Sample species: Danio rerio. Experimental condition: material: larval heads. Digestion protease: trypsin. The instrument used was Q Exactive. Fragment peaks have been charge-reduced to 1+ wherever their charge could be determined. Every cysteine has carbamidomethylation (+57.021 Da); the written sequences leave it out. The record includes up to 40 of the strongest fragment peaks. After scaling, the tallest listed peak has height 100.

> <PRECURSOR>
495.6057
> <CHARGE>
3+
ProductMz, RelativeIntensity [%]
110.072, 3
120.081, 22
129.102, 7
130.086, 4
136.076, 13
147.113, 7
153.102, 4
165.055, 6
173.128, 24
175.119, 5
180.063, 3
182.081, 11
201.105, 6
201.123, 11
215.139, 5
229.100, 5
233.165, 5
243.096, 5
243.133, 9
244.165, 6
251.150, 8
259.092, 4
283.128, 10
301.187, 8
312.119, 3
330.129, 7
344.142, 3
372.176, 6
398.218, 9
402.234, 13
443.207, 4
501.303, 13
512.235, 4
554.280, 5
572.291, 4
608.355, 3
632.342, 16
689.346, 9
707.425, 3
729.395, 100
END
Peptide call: SIIEEAIPMVTGPK - 99%
Modified residues: none; Monoisotopic mass: 1483.7956 Da; Error: -0.2 ppm; Backbone bonds with an ion: 9 of 13; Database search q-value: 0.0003; Taxon: Danio rerio; Neutral mass: 1483.795 Da
Peak labels:
  129.102 y1-H2O
  130.086 y1-NH3
  147.113 y1
  173.128 a2
  201.105 PM-CO internal
  201.123 b2
  215.139 IE-CO internal
  229.100 PM internal
  243.133 IE internal
  244.165 y2
  259.092 EE internal
  301.187 y3
  312.119 EEA-H2O internal
  330.129 EEA internal
  372.176 IEE internal
  402.234 y4
  501.303 y5
  554.280 b5-H2O
  572.291 b5
  632.342 y6
  729.395 y7